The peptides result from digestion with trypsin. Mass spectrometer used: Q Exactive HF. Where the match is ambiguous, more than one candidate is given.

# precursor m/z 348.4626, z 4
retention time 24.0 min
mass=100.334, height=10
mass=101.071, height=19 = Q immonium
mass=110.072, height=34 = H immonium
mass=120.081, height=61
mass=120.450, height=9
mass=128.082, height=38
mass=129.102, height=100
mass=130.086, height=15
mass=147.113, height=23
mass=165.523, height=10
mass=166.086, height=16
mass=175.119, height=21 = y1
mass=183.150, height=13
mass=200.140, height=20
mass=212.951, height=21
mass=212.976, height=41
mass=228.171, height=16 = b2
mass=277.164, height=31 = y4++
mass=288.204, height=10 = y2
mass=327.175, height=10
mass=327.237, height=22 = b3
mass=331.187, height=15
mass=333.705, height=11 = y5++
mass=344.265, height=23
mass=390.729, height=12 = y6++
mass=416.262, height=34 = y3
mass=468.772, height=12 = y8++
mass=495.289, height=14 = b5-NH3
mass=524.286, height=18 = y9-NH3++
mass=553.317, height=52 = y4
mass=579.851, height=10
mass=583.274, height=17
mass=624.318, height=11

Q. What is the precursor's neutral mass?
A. By the relation M = (m/z − 1.00728) × 4, M is 1389.821 Da.

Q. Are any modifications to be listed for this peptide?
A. No, there is none to report.

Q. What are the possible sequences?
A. KVVQGVNLHQIR (confidence 0.99)

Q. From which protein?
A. FGGY carbohydrate kinase domain-containing protein (FGGY, A0AAA9TQQ4), residues 67 to 78.

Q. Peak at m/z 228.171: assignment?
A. The annotation at m/z 228.171 is b2, which stands for the first 2 residues (KV), charge 1+.